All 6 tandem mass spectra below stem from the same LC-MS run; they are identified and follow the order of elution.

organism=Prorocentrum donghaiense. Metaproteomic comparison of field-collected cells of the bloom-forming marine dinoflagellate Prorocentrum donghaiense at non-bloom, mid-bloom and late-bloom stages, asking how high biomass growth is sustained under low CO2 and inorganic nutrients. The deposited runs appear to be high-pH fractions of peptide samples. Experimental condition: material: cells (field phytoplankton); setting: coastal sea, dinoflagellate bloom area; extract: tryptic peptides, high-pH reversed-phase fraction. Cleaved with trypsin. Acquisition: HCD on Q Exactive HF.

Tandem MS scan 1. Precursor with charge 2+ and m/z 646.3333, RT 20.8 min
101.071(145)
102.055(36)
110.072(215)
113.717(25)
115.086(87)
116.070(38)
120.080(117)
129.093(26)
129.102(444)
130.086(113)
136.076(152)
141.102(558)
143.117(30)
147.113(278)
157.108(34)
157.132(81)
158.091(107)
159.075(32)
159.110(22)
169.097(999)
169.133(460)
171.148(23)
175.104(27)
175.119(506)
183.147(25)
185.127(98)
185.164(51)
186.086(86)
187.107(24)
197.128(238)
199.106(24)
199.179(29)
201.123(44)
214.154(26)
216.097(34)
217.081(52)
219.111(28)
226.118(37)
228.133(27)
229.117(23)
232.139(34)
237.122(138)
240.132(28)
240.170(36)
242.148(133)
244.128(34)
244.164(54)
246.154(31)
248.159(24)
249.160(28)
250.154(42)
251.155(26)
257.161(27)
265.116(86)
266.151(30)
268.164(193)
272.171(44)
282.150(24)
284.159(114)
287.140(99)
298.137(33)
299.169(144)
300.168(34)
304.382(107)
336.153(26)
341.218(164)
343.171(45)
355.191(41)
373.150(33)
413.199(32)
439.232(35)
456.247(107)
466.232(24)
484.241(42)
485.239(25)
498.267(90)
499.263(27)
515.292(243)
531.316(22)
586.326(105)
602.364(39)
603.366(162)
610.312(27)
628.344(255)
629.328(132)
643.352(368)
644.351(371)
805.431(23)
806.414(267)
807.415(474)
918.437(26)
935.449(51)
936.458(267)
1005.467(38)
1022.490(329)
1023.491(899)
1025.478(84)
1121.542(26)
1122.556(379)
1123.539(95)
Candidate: APVSEYGAPSGVR isolated at M+2 (prob. 0.99)
Elemental formula: C56H88N16O19 | Monoisotopic mass: 1288.6412 Da
Peak assignments: 169.097 is b2+; 1023.491 is y10+ M+1; 141.102 is a2+; 175.119 is y1+; 807.415 is y8+ M+1; 644.351 is y7+ M+1; 643.352 is y7+; 1022.490 is y10+; 806.414 is y8+; 936.458 is y9+ M+1; 515.292 is y5+; 268.164 is b3+; 136.076 is imm(Y); 284.159 is PVS internal; 158.091 is y1-NH3+; 456.247 is a5+; 586.326 is y6+; 498.267 is y5-NH3+; 935.449 is y9+; 250.154 is b3-H2O+; 484.241 is b5+; 355.191 is b4+; 1005.467 is y10-NH3+; 226.118 is GAP internal; 102.055 is imm(E); 240.170 is a3+; 157.108 is y1-H2O+; 244.128 is SGV internal; 413.199 is PVSE internal; 266.151 is PVS-H2O internal; 257.161 is y2-NH3+; 918.437 is y9-NH3+; 1121.542 is y11+; 466.232 is b5-H2O+

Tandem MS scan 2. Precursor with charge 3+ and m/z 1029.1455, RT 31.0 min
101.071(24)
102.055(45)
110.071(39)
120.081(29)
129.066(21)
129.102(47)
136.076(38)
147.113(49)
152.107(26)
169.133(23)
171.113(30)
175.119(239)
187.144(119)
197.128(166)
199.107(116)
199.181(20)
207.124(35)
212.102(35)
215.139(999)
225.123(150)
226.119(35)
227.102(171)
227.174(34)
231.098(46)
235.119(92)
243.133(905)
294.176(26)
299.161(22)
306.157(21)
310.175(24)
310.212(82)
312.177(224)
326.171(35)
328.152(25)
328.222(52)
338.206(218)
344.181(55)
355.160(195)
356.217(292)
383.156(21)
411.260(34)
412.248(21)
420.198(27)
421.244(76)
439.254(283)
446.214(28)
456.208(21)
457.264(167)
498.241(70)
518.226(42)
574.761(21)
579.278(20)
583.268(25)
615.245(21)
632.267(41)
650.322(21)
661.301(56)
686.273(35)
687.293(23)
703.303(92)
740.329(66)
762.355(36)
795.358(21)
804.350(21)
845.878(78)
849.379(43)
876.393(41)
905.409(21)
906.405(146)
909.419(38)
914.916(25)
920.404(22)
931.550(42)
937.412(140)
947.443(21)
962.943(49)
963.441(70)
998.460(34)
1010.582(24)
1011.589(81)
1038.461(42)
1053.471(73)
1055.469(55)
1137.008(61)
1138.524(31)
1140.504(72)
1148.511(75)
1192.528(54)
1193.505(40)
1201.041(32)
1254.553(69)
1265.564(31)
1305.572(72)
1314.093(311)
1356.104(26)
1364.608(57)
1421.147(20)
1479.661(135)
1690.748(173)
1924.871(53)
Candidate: ELLTPEQYNAPHPNPQNSFGSTYGEHR isolated at M+2 (prob. 0.99)
Elemental formula: C135H195N39O45 | Monoisotopic mass: 3082.4169 Da
Peak assignments: 215.139 is a2+; 243.133 is b2+; 1314.093 is y23++; 356.217 is b3+; 439.254 is b4-H2O+; 175.119 is y1+; 312.177 is y2+; 338.206 is b3-H2O+; 355.160 is PEQ internal; 1690.748 is y15+; 227.102 is PE internal; 457.264 is b4+; 225.123 is b2-H2O+; 906.405 is y8+; 1479.661 is y13+; 199.107 is TP internal; 235.119 is PH internal; 703.303 is PEQYNA internal; 845.878 is y15++; 1053.471 is y9+; 1305.572 is y23-NH3++; 1140.504 is y10+; 498.241 is y4+; 963.441 is y17++ M+1; 1254.553 is y11+; 740.329 is y13++; 1137.008 is y20++; 1364.608 is y24++; 661.301 is y5+; 1055.469 is y19++; 1192.528 is y21-NH3++; 1924.871 is y17+; 328.222 is a3+; 962.943 is y17++; 102.055 is a1+; 849.379 is y7+; 518.226 is y9-H2O++; 632.267 is PEQYN internal; 110.071 is imm(H); 136.076 is imm(Y); 762.355 is y6+; 226.119 is PQ internal; 207.124 is PH-CO internal; 212.102 is PN internal; 227.174 is LL internal; 998.460 is y18++; 1201.041 is y21++; 1265.564 is y22++; 171.113 is TP-CO internal; 120.081 is imm(F); 446.214 is PHPN internal; 420.198 is NAPH internal; 1356.104 is y24-NH3++; 328.152 is TPE internal; 101.071 is imm(Q); 306.157 is APH internal; 905.409 is y16-H2O++; 456.208 is TPEQ internal; 199.181 is LL-CO internal; 1421.147 is y25++

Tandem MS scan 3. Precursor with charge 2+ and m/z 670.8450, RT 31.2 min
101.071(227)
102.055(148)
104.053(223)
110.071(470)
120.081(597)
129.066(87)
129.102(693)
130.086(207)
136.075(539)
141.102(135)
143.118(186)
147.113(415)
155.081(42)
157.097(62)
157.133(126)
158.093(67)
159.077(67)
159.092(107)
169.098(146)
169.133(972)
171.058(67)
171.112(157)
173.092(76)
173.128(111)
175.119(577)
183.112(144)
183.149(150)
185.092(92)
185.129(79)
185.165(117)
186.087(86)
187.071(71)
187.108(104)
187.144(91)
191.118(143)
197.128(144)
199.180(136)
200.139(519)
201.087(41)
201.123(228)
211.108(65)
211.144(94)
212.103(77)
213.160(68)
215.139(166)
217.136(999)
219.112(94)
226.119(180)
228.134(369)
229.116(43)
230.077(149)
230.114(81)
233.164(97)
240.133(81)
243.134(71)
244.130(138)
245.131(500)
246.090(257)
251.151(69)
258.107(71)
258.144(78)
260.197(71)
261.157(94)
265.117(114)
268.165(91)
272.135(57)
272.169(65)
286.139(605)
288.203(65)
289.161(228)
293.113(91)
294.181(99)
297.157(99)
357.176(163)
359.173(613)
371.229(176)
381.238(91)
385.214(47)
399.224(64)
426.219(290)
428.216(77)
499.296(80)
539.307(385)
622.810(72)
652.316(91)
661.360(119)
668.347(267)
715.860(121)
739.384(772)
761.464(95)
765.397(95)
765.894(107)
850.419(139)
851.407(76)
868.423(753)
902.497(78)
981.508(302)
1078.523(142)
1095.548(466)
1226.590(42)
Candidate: LMNLEAELHNR isolated at M+1 (prob. 0.99)
Elemental formula: C56H94N18O18S | Monoisotopic mass: 1338.6714 Da
Peak assignments: 217.136 is a2+; 739.384 is y6+; 868.423 is y7+; 359.173 is b3+; 175.119 is y1+; 245.131 is b2+; 110.071 is imm(H); 1095.548 is y9+; 539.307 is y4+; 981.508 is y8+; 426.219 is y3+; 668.347 is y5+; 289.161 is y2+; 104.053 is imm(M); 357.176 is NLE internal; 102.055 is imm(E); 1078.523 is y9-NH3+; 850.419 is y7-H2O+; 428.216 is NLEA internal; 158.093 is y1-NH3+; 272.135 is y2-NH3+; 1226.590 is y10+

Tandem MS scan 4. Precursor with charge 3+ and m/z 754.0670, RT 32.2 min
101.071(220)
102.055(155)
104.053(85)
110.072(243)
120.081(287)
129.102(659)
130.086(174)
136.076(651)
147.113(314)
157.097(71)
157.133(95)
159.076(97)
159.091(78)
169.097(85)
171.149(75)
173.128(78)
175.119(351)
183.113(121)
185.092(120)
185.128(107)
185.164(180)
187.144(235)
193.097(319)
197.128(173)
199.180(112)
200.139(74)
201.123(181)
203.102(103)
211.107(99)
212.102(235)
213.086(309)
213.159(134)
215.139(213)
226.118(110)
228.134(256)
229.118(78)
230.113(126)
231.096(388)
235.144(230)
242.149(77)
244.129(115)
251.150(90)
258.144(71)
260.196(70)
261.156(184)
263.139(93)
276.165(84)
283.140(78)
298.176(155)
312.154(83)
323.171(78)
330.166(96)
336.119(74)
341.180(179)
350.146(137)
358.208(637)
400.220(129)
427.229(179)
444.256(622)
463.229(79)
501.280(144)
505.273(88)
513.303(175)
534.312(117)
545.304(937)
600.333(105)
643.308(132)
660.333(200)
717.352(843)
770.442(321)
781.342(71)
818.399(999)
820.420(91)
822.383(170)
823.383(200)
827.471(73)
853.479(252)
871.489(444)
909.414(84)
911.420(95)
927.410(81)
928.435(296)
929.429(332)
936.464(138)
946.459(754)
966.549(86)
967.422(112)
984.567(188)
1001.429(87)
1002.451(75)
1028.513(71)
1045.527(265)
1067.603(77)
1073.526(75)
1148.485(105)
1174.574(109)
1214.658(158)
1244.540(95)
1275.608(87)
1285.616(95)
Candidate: VGDKISGLTITEVQTGDTPATR isolated at M+1 (prob. 0.99)
Elemental formula: C95H163N27O36 | Monoisotopic mass: 2258.1754 Da
Peak assignments: 818.399 is y8+; 545.304 is y5+; 717.352 is y7+; 946.459 is y9+; 129.102 is a2+; 444.256 is y4+; 871.489 is b9+; 231.096 is TE internal; 175.119 is y1+; 929.429 is y9-NH3+; 770.442 is b8+; 213.086 is TE-H2O internal; 1045.527 is y10+; 228.134 is VQ internal; 853.479 is b9-H2O+; 187.144 is LT-CO internal; 212.102 is QT-H2O internal; 101.071 is imm(Q); 215.139 is LT internal; 660.333 is y6+; 984.567 is b10+; 201.123 is IS internal; 427.229 is y4-NH3+; 513.303 is b5+; 197.128 is LT-H2O internal; 1214.658 is b12+; 102.055 is imm(E); 643.308 is y6-NH3+; 400.220 is b4+; 230.113 is QT internal; 183.113 is IS-H2O internal; 534.312 is b11-H2O++; 244.129 is a3+; 1174.574 is y11+; 600.333 is b6+; 203.102 is TE-CO internal; 211.107 is EV-H2O internal; 159.076 is TG internal; 330.166 is TEV internal; 1275.608 is y12+; 169.097 is PA internal; 276.165 is y2+; 312.154 is TEV-H2O internal; 173.128 is IS-CO internal; 229.118 is EV internal; 1067.603 is b11-H2O+; 200.139 is VQ-CO internal; 258.144 is ISG internal; 157.097 is b2+

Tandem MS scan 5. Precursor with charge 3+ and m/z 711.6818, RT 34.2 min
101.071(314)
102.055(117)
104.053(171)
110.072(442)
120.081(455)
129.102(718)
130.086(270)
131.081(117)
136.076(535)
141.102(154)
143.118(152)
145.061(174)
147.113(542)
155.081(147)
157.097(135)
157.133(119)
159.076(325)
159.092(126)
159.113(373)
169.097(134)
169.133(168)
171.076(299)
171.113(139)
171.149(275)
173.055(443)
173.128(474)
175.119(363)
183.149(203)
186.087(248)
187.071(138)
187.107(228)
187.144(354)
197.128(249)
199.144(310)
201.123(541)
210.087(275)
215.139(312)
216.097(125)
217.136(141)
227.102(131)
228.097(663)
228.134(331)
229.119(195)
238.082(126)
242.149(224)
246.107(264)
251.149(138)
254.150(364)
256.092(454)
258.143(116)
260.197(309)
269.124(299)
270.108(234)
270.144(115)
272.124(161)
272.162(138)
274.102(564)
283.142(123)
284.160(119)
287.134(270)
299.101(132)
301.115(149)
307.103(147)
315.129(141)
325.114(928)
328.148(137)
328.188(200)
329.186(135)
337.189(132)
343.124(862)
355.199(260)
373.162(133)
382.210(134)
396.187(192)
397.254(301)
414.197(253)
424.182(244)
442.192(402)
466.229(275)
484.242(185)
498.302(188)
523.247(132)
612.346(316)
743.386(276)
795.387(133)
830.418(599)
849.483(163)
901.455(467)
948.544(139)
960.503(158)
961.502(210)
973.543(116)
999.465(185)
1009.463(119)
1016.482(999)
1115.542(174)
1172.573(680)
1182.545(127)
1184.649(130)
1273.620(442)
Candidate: N(deam)GTSVQGTLTGVDASMNTHLK isolated at M+1 (prob. 0.90)
Elemental formula: C87H146N26O34S | Monoisotopic mass: 2131.0215 Da
Peak assignments: 1016.482 is y9+; 343.124 is b4-H2O+; 129.102 is y1-H2O+; 1172.573 is y11+; 830.418 is y7+; 274.102 is b3+; 147.113 is y1+; 901.455 is y8+; 256.092 is b3-H2O+; 173.055 is b2+; 110.072 is imm(H); 1273.620 is y12+; 442.192 is b5-H2O+; 254.150 is GTL-H2O internal; 612.346 is y5+; 101.071 is imm(Q); 260.197 is y2+; 397.254 is y3+; 269.124 is QGT-H2O internal; 743.386 is y6+; 130.086 is y1-NH3+; 287.134 is QGT internal; 246.107 is a3+; 498.302 is y4+; 999.465 is b11-H2O+; 145.061 is a2+; 1115.542 is y10+; 104.053 is imm(M); 272.124 is GVD internal; 272.162 is GTL internal; 258.143 is TGV internal

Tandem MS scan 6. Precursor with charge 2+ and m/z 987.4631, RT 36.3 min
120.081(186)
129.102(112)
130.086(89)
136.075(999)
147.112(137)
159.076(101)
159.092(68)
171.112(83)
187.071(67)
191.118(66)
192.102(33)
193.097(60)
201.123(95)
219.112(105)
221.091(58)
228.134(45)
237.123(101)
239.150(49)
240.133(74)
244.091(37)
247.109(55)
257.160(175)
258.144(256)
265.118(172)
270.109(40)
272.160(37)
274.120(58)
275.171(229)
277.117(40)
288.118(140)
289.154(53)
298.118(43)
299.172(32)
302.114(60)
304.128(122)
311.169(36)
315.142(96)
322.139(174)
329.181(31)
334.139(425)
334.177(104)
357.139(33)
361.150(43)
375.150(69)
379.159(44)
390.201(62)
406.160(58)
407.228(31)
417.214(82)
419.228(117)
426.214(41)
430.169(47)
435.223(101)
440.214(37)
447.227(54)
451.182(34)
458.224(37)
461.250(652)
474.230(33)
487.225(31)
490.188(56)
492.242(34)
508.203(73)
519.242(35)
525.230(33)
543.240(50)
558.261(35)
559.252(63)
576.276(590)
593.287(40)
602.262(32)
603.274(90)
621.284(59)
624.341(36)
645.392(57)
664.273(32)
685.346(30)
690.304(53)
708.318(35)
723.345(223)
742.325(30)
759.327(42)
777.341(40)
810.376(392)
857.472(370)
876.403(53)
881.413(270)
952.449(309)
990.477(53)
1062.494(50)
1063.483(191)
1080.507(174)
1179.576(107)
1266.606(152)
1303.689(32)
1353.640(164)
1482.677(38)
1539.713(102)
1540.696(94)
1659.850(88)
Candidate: LGYTGESSVQAASFN(deam)WQK (prob. 0.99)
Elemental formula: C88H128N22O30 | Monoisotopic mass: 1972.9167 Da
Peak assignments: 136.075 is imm(Y); 461.250 is y3+; 576.276 is y4+; 810.376 is y6+; 952.449 is y8+; 881.413 is y7+; 258.144 is y2-NH3+; 275.171 is y2+; 723.345 is y5+; 1063.483 is y9-NH3+; 120.081 is imm(F); 257.160 is y2-H2O+; 1080.507 is y9+; 322.139 is GYT internal; 265.118 is YT internal; 1353.640 is y12+; 1266.606 is y11+; 288.118 is TGE internal; 147.112 is y1+; 304.128 is GYT-H2O internal; 129.102 is y1-H2O+; 1179.576 is y10+; 334.177 is b3+; 1539.713 is y14+; 159.076 is TG internal; 435.223 is b4+; 237.123 is YT-CO internal; 315.142 is WQ internal; 603.274 is b6-H2O+; 130.086 is y1-NH3+; 171.112 is b2+; 417.214 is b4-H2O+; 375.150 is TGES internal; 159.092 is imm(W); 187.071 is GE internal; 559.252 is y4-NH3+; 193.097 is GY-CO internal; 302.114 is N(deam)W internal; 621.284 is b6+; 221.091 is GY internal; 274.120 is N(deam)W-CO internal; 247.109 is YT-H2O internal; 690.304 is b7-H2O+; 876.403 is b9-H2O+; 1062.494 is y9-H2O+; 430.169 is N(deam)WQ internal; 228.134 is VQ internal; 379.159 is GYTG internal; 777.341 is b8-H2O+; 270.109 is TGE-H2O internal; 593.287 is a6+; 1482.677 is y13+; 558.261 is y4-H2O+; 708.318 is b7+; 492.242 is b5+; 451.182 is YTGE internal; 474.230 is b5-H2O+; 299.172 is VQA internal; 407.228 is a4+